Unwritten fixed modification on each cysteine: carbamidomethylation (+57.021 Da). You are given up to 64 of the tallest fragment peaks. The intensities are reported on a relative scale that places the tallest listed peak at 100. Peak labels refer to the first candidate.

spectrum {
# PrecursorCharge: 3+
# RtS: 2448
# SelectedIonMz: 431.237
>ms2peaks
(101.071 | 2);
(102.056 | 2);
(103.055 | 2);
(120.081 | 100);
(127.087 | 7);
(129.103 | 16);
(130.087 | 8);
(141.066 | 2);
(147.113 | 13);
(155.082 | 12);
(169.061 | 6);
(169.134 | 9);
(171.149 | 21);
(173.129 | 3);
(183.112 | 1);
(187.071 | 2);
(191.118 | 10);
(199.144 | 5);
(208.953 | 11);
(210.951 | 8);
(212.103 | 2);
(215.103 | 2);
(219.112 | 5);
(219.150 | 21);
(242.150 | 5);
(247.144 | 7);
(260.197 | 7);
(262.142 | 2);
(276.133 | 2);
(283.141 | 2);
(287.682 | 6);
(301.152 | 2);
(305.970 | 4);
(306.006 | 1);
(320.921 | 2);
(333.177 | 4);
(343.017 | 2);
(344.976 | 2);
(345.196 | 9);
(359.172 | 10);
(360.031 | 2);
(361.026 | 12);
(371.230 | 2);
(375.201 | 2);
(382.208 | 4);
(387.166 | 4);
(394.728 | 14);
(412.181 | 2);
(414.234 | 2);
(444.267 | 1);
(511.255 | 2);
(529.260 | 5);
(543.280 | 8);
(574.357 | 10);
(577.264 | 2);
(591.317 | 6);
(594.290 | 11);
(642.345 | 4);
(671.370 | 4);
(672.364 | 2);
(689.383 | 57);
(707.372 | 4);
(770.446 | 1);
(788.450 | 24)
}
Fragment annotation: a1 (102.06) | immonium F (120.08) | y1-H2O (129.10) | y1-NH3 (130.09) | y1 (147.11) | b2-H2O (169.06) | internal VV-CO (171.15) | b2 (187.07) | internal AF-CO (191.12) | internal VV (199.14) | internal VN(+0.98) (215.10) | internal AF (219.11) | internal FV-CO (219.15) | internal FV (247.14) | y2 (260.20) | internal GAF (276.13) | y5²⁺ (287.68) | internal N(+0.98)GK (301.15) | y6²⁺ (345.20) | y3-H2O (371.23) | internal GAFV (375.20) | b4-H2O (387.17) | y7²⁺ (394.73) | y8²⁺ (444.27) | y5 (574.36) | y6-H2O (671.37) | y6 (689.38) | y7-H2O (770.45) | y7 (788.45)
Likeliest peptide: EGAFVVN(+0.98)GKEIK
ID confidence: 0.99
Mods: deamidation on N7; Intensity explained: 69%; Bonds covered: 7 of 11; Protein's organism: Clostridioides difficile; Order not shown by the fragments: E1-G2, A3-F4, G8-E10

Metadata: Taxon: Clostridioides difficile 630. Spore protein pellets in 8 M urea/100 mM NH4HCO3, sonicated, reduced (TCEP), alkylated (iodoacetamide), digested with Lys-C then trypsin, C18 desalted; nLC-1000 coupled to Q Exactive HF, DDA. The sample: strain: 630; material: spores; extract: total spore proteins, urea 8 M. Proteolysis: trypsin. Mass spectrometer: Q Exactive HF. Fragmentation method: HCD.